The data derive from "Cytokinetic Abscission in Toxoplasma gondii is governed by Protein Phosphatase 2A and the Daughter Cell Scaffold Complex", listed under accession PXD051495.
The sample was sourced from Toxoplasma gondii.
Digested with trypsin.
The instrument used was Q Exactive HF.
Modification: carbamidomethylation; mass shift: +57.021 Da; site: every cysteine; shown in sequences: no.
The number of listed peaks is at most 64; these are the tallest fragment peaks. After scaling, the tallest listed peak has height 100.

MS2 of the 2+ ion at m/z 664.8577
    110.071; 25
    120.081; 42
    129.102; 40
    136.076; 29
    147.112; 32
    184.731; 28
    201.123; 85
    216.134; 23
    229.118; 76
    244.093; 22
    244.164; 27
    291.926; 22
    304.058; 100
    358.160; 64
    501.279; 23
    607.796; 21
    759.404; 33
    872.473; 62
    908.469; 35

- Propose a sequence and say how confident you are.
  {"DLEVLQDQLQK": "almost certain"}

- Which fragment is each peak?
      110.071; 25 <?>
    120.081; 42 <?>
    129.102; 40 <y1-H2O>
    136.076; 29 <?>
    147.112; 32 <y1>
    184.731; 28 <?>
    201.123; 85 <a2>
    216.134; 23 <?>
    229.118; 76 <b2>
    244.093; 22 <int. QD>
    244.164; 27 <?>
    291.926; 22 <?>
    304.058; 100 <?>
    358.160; 64 <b3>
    501.279; 23 <?>
    607.796; 21 <?>
    759.404; 33 <y6>
    872.473; 62 <y7>
    908.469; 35 <?>

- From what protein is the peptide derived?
  Uncharacterized protein (TGRH88_003780, A0A7J6KED8), residues 897 to 907.

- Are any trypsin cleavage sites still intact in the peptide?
  No missed sites.

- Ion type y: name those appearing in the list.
  y1, y6 and y7.

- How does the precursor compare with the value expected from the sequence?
  From the calculated m/z, 664.8564, an error of +1.9 ppm follows.